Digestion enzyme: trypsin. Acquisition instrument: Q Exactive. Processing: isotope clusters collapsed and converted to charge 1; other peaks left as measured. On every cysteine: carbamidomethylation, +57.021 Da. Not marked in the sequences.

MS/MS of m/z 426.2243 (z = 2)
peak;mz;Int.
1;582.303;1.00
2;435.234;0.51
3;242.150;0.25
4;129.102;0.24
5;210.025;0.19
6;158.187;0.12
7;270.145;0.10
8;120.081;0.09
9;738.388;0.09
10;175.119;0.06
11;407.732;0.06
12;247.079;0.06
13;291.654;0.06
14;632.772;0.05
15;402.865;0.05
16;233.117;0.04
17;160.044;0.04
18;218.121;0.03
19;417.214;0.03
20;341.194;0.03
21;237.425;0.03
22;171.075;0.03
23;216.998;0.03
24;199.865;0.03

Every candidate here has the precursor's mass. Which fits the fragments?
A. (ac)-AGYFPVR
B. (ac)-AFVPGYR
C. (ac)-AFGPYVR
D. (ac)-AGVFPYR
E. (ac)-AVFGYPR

Answer: D

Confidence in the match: 99%
Peak assignments: 120.08 Imm-F, 171.08 b2, 175.12 y1, 242.15 a3, 270.15 b3, 291.65 y4^2, 341.19 y5^2, 417.21 b4, 435.23 y3, 582.30 y4, 738.39 y6